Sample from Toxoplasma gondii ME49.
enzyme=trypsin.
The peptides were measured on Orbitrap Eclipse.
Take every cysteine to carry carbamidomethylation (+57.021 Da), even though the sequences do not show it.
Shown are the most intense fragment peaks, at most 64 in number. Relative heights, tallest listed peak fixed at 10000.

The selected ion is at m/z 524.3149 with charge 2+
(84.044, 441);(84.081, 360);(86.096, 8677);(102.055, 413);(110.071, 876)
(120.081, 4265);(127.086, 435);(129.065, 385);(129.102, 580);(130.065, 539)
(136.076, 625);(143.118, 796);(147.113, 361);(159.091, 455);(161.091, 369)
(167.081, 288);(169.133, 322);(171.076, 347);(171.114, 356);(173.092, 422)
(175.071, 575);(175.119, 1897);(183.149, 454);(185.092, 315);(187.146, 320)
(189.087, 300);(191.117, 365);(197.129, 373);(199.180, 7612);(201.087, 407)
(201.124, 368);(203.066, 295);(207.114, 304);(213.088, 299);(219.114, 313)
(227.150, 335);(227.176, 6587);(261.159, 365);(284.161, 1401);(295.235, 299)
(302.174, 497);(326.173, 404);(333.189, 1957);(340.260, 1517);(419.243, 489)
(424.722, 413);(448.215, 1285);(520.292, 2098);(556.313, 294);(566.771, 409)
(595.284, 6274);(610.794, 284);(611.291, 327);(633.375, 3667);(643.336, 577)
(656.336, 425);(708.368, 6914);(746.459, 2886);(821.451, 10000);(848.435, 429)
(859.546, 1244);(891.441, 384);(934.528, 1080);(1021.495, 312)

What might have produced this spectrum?
  LLLLFDSAR | 0.99

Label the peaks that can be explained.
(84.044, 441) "?";(84.081, 360) "?";(86.096, 8677) "immonium L/I";(102.055, 413) "?";(110.071, 876) "?"
(120.081, 4265) "immonium F";(127.086, 435) "?";(129.065, 385) "?";(129.102, 580) "?";(130.065, 539) "?"
(136.076, 625) "?";(143.118, 796) "?";(147.113, 361) "?";(159.091, 455) "?";(161.091, 369) "?"
(167.081, 288) "?";(169.133, 322) "?";(171.076, 347) "?";(171.114, 356) "?";(173.092, 422) "?"
(175.071, 575) "internal-DS-28";(175.119, 1897) "y(1)";(183.149, 454) "?";(185.092, 315) "?";(187.146, 320) "?"
(189.087, 300) "?";(191.117, 365) "?";(197.129, 373) "?";(199.180, 7612) "a(2)";(201.087, 407) "?"
(201.124, 368) "?";(203.066, 295) "internal-DS";(207.114, 304) "?";(213.088, 299) "?";(219.114, 313) "?"
(227.150, 335) "?";(227.176, 6587) "b(2)";(261.159, 365) "internal-LF";(284.161, 1401) "?";(295.235, 299) "?"
(302.174, 497) "?";(326.173, 404) "?";(333.189, 1957) "y(3)";(340.260, 1517) "b(3)";(419.243, 489) "?"
(424.722, 413) "?";(448.215, 1285) "y(4)";(520.292, 2098) "?";(556.313, 294) "?";(566.771, 409) "?"
(595.284, 6274) "y(5)";(610.794, 284) "?";(611.291, 327) "?";(633.375, 3667) "?";(643.336, 577) "?"
(656.336, 425) "?";(708.368, 6914) "y(6)";(746.459, 2886) "?";(821.451, 10000) "y(7)";(848.435, 429) "?"
(859.546, 1244) "?";(891.441, 384) "?";(934.528, 1080) "y(8)";(1021.495, 312) "?"

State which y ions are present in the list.
y1, y3, y4, y5, y6, y7 and y8.

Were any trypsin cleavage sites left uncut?
Missed cleavages: none.

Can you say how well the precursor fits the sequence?
Since the calculated m/z is 524.3135, the error works out to +2.7 ppm.

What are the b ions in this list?
b2 and b3.